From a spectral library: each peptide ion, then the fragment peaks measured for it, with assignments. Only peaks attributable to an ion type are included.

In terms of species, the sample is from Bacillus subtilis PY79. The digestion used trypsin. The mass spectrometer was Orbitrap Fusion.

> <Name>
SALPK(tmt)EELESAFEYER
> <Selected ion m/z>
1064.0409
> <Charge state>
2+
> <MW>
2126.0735
120.080=186 <imm F>
136.076=259 <imm Y>
158.092=105 <y1-NH3>
159.076=194 <b2>
175.119=713 <y1>
230.170=834 <cleaved tag>
287.136=116 <y2-NH3>
450.199=110 <y3-NH3>
467.226=446 <y3>
584.362=195 <PK(tmt)E internal>
698.477=111 <a5>
713.406=274 <PK(tmt)EE internal>
726.472=125 <b5>
814.373=131 <y6>
826.490=196 <PK(tmt)EEL internal>
855.516=128 <b6>
901.408=496 <y7>
928.470=999 <y13 2+>
955.531=217 <PK(tmt)EELE internal>
984.559=182 <b7>
1030.449=158 <y8>
1143.535=350 <y9>
1272.578=289 <y10>
1401.621=307 <y11>
1758.884=179 <y12>
//
Probability correct: 99%